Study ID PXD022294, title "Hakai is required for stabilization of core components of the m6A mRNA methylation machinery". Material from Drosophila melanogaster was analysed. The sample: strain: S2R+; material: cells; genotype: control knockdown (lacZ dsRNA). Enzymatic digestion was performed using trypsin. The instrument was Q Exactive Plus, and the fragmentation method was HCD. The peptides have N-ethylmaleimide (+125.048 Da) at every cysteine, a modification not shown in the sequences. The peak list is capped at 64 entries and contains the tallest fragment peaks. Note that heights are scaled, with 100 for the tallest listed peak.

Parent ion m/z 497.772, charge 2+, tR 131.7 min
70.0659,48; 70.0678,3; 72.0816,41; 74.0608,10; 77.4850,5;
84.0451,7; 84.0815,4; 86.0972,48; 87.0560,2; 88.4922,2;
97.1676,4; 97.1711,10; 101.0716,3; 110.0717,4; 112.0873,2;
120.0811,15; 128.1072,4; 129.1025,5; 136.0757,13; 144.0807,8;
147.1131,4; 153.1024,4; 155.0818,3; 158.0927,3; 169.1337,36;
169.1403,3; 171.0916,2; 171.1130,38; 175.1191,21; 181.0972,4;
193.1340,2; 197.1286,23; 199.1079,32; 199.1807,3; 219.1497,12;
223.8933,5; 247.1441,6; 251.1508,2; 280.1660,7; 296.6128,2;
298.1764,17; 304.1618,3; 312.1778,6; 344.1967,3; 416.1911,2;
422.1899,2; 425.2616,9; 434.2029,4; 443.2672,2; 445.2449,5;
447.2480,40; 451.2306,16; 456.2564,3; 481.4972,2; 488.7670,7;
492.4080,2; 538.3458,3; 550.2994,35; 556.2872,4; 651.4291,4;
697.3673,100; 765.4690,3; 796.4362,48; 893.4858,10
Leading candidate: TPVFVFER [0.99]
Explained intensity: 76% | Bonds covered: 7 of 7 | Protein match: Protein purity of essence (poe, Q9VLT5) | Residues: 4453-4460 | Precursor neutral mass: 993.529 Da
Labelled peaks: {"immonium P": 70.0659, "immonium V": 72.0816, "a(1)": 74.0608, "immonium E-H2O": 84.0451, "immonium R-NH3": 112.0873, "immonium F": 120.0811, "y(1)-NH3": 158.0927, "internal PV-CO": 169.1337, "a(2)": 171.1130, "y(1)": 175.1191, "b(2)-H2O": 181.0972, "internal PV": 197.1286, "b(2)": 199.1079, "internal VF-CO": 219.1497, "internal VF": 247.1441, "b(3)-H2O": 280.1660, "b(3)": 298.1764, "y(2)": 304.1618, "internal PVF": 344.1967, "y(3)-NH3": 434.2029, "internal PVFV": 443.2672, "b(4)": 445.2449, "y(7)++": 447.2480, "y(3)": 451.2306, "p-H2O++": 488.7670, "y(4)": 550.2994, "y(5)": 697.3673, "y(6)": 796.4362, "y(7)": 893.4858}